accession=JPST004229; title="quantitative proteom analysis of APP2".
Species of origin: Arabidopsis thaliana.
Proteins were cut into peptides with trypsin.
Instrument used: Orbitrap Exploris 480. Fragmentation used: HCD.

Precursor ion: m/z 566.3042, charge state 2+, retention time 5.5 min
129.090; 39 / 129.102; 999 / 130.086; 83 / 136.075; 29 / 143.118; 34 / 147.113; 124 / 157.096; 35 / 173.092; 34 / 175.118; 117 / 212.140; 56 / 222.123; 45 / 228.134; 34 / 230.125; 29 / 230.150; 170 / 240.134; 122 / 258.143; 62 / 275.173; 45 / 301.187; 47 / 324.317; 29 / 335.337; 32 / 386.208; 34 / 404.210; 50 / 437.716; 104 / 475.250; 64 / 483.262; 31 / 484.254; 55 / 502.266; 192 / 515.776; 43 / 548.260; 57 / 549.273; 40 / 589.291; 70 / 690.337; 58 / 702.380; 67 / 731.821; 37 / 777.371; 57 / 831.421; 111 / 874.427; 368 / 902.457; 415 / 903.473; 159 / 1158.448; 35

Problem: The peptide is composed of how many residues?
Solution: 10 residues.

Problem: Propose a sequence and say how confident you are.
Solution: TKAELNAEQK
Confidence in the match: 99%

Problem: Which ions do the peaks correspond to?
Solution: [(129.102, "y1-H2O+"), (902.457, "y8+"), (230.150, "b2+"), (147.113, "y1+"), (831.421, "y7+"), (130.086, "y1-NH3+"), (589.291, "y5+"), (702.380, "y6+"), (475.250, "y4+"), (258.143, "y2-NH3+"), (212.140, "b2-H2O+"), (404.210, "y3+"), (301.187, "b3+"), (275.173, "y2+"), (515.776, "y9++"), (386.208, "y3-H2O+")]

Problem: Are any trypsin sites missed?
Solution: 1, located after K2.